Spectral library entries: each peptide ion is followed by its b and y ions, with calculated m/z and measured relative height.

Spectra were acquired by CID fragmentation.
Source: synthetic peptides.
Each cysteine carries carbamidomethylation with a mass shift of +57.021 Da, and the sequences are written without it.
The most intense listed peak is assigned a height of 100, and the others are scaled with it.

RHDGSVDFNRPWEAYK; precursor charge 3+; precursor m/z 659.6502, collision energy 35
(277.13 2) = b5 2+; (294.17 5) = b2; (310.18 9) = y2; (326.66 1) = b6 2+; (381.21 14) = y3; (384.18 5) = b7 2+;
(397.20 2) = y6 2+; (409.19 23) = b3; (457.71 2) = b8 2+; (466.22 2) = b4; (475.25 2) = y7 2+; (510.26 5) = y4;
(514.73 4) = b9 2+; (532.27 3) = y8 2+; (553.25 5) = b5; (592.78 19) = b10 2+; (605.80 57) = y9 2+; (641.31 28) = b11 2+;
(652.32 3) = b6; (696.34 2) = y5; (712.85 2) = y11 2+; (734.35 13) = b12 2+; (756.37 2) = y12 2+; (767.34 60) = b7;
(784.88 46) = y13 2+; (793.39 13) = y6; (798.87 90) = b13 2+; (834.39 100) = b14 2+; (842.39 13) = y14 2+; (910.92 20) = y15 2+;
(914.41 4) = b8; (915.92 92) = b15 2+; (949.49 2) = y7; (1028.45 2) = b9; (1063.53 1) = y8; (1210.60 1) = y9

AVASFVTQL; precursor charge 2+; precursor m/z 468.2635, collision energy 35
(171.11 8) = b2; (242.15 7) = b3; (260.16 9) = y2; (329.18 11) = b4; (361.21 93) = y3; (460.28 39) = y4;
(476.25 10) = b5; (575.32 100) = b6; (607.34 11) = y5; (676.37 12) = b7; (694.38 6) = y6; (765.41 18) = y7;
(804.43 35) = b8

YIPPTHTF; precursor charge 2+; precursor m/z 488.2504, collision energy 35
(166.09 39) = y1; (253.12 5) = y4 2+; (267.13 2) = y2; (277.15 15) = b2; (301.65 2) = y5 2+; (350.18 18) = y6 2+;
(355.19 5) = b6 2+; (374.21 11) = b3; (404.19 2) = y3; (405.71 72) = b7 2+; (406.72 100) = y7 2+; (471.26 44) = b4;
(572.31 2) = b5; (699.35 13) = y6; (810.41 23) = b7; (812.43 4) = y7

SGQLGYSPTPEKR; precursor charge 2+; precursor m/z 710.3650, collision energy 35
(273.12 11) = b3; (303.21 28) = y2; (364.21 1) = y6 2+; (386.20 5) = b4; (407.72 13) = y7 2+; (432.26 1) = y3;
(443.22 5) = b5; (489.26 2) = y8 2+; (517.77 13) = y9 2+; (529.31 29) = y4; (574.31 29) = y10 2+; (606.29 10) = b6;
(630.36 12) = y5; (638.34 7) = y11 2+; (666.85 7) = y12 2+; (693.32 14) = b7; (727.41 85) = y6; (814.44 100) = y7;
(891.42 6) = b9; (977.51 35) = y8; (1034.53 74) = y9; (1117.52 16) = b11; (1147.61 14) = y10; (1245.61 3) = b12

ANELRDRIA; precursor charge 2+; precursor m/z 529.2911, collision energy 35
(186.09 6) = b2; (203.14 2) = y2; (315.13 7) = b3; (359.24 52) = y3; (372.23 93) = y6 2+; (428.21 87) = b4;
(436.75 6) = y7 2+; (474.27 20) = y4; (484.77 35) = b8 2+; (493.77 100) = y8 2+; (584.32 10) = b5; (630.37 1) = y5;
(699.34 58) = b6; (855.44 9) = b7